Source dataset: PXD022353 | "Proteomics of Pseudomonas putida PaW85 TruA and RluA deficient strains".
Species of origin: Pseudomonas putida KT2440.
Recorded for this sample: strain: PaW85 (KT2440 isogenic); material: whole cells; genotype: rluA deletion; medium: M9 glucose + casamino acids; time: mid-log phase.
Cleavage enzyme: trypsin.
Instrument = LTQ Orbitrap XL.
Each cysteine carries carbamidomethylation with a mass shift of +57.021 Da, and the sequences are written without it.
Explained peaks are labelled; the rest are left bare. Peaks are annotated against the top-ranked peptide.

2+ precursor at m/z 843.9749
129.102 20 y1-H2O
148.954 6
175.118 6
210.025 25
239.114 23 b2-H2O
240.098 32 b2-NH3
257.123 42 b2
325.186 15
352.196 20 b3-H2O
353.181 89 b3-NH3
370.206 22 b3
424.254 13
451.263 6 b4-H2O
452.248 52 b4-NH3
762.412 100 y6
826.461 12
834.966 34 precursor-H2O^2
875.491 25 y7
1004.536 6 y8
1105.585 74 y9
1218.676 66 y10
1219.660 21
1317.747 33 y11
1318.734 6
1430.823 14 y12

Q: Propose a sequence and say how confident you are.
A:
1. QQIVITELPYQLNK (firm)

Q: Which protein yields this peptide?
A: DNA gyrase subunit A (gyrA, Q88M08), residues 258 to 271.